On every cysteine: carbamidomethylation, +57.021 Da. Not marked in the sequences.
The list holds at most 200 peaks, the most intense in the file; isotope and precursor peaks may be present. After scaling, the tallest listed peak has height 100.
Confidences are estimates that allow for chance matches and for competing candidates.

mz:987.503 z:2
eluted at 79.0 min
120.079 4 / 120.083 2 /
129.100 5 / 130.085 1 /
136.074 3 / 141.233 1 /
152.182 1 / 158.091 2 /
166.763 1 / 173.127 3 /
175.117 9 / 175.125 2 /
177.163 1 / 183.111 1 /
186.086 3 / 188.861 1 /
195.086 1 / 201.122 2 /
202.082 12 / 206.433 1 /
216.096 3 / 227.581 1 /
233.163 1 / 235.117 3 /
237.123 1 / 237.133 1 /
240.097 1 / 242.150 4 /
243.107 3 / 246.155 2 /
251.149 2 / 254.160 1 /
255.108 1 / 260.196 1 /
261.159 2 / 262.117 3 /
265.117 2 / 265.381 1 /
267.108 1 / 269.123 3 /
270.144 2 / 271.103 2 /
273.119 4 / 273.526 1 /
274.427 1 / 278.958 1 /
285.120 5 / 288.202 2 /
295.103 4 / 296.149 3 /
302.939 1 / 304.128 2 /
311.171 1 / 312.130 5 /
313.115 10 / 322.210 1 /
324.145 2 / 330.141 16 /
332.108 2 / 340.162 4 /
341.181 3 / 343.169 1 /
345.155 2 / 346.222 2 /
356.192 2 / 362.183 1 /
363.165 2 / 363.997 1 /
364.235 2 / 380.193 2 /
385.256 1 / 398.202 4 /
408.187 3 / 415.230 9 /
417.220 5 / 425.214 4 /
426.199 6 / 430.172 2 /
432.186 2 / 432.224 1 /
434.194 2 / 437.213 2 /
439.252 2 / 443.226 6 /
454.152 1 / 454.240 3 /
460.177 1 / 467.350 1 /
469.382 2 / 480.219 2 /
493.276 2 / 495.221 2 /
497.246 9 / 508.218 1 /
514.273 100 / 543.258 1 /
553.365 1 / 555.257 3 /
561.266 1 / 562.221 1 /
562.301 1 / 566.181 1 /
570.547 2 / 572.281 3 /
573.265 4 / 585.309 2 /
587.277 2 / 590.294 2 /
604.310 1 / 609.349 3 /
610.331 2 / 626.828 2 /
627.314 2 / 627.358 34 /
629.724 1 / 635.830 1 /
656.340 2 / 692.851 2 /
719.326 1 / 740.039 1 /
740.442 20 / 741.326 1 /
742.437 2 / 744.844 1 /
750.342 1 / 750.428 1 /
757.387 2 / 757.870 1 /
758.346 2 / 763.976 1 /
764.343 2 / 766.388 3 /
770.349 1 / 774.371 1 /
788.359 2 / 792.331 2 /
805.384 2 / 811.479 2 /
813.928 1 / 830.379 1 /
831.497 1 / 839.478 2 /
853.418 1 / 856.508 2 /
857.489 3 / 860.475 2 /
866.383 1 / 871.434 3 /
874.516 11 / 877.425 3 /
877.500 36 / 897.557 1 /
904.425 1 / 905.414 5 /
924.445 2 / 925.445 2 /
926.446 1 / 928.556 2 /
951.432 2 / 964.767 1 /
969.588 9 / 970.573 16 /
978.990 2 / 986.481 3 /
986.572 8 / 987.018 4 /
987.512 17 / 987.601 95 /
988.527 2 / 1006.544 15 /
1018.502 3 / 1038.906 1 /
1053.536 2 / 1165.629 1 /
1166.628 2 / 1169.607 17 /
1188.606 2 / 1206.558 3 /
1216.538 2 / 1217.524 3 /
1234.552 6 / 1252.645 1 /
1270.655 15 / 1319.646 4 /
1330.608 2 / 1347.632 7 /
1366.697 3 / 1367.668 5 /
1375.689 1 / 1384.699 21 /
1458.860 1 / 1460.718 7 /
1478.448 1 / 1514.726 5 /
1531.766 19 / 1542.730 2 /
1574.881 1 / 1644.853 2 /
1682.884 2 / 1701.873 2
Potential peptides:
1. SNAGLFNTYEHLLPGNAR [99%]
Mods: none; Explained intensity: 60%; Source protein: All-trans-retinol 13,14-reductase (RETSAT, Q6NUM9); Protein positions: 352-369; Stretches of unproven order: S1-N2, G15-N16
Fragment assignments:
514.27	y5
877.50	y8
627.36	y6
1384.70	y12
740.44	y7
1531.77	y13
1169.61	y10
330.14	b4
1006.54	y9
1270.66	y11
202.08	b2
313.12	b4-NH3
175.12	y1
497.25	y5-NH3
415.23	a5
1347.63	b12
1460.72	b13
1234.55	b11
426.20	b5-NH3
443.23	b5
1367.67	y12-NH3
417.22	y4
312.13	b4-H2O
1514.73	y13-NH3
273.12	b3
573.27	b6-NH3
1319.65	a12
242.15	int(AGL)
340.16	int(PGNA)
120.08	imm F
425.21	b5-H2O
216.10	int(NT)
243.11	int(NAG)
1366.70	y12-H2O
1217.52	b11-NH3
186.09	int(NA)
136.07	imm Y
572.28	b6-H2O
262.12	int(FN)
269.12	int(PGN)
1206.56	a11
766.39	y13^2+
246.16	y2
356.19	int(NAGL)
493.28	int(EHLL)
363.17	int(FNT)
1216.54	b11-H2O
757.39	y13-H2O^2+
1644.85	y14
585.31	y10^2+
158.09	y1-NH3
590.29	b6
610.33	y6-NH3
251.15	int(HL)
978.99	parent-NH3^2+
380.19	int(EHL)
626.83	y11-H2O^2+
345.16	int(FNT-H2O)
1330.61	b12-NH3
261.16	int(LF)
860.48	y8-NH3
692.85	y12^2+
265.12	int(TY)
430.17	int(YEH)
788.36	b8-NH3
1701.87	y15
805.38	b8
364.24	int(HLL)
627.31	y11-NH3^2+
237.12	int(TY-CO)
267.11	int(EH)
255.11	b3-H2O
432.22	int(GLFN)
343.17	y3-NH3
543.26	int(YEHL)
562.30	a6
635.83	y11^2+
757.87	y13-NH3^2+
813.93	y14-H2O^2+
1252.65	y11-H2O
233.16	int(LF-CO)
362.18	int(EHL-H2O)

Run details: In terms of species, the sample is from Homo sapiens. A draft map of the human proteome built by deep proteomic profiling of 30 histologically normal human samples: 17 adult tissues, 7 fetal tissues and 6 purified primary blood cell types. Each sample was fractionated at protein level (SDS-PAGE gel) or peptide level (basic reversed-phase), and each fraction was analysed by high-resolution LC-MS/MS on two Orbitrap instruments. The sample: clinical group: histologically normal; time: fetal; material: liver; extract: basic reversed-phase peptide fractionation; method: basic reversed-phase fractionation, LTQ Orbitrap Elite; fraction: 19. MS2 fragmentation method: HCD.